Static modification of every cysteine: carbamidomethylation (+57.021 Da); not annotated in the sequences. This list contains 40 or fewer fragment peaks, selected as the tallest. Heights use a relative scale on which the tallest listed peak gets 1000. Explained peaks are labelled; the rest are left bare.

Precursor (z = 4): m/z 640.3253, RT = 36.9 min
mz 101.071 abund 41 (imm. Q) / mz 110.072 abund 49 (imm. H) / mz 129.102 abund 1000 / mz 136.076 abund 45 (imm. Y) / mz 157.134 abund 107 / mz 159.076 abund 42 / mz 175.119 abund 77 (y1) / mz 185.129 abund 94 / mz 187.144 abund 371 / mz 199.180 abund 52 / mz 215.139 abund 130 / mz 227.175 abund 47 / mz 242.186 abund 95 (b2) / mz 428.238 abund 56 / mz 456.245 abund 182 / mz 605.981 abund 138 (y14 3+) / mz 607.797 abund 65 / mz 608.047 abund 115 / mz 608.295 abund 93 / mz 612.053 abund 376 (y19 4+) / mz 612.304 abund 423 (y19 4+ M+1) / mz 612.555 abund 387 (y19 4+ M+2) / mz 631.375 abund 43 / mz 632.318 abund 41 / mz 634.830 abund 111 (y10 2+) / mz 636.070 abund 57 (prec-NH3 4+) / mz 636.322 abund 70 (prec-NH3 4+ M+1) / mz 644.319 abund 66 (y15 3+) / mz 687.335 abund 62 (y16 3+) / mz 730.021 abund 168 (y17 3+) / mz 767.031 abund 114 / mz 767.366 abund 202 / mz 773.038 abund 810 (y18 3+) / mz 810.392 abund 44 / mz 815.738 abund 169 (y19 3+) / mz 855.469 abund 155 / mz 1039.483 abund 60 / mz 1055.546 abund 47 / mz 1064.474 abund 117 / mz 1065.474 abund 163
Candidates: {"IKEQEDYIRDWTAHREEIAR": "90%"}
Precursor error: +1.9 ppm | Intensity explained: 48% | Backbone bonds with an ion: 8 of 19 | Order not shown by the fragments: Y7-D10, W11-A19

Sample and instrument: The sample under study is from Homo sapiens. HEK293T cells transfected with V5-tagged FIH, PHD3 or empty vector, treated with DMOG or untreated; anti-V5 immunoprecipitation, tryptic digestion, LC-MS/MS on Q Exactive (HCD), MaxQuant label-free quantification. Proteins were cut into peptides with trypsin. Fragmented by HCD.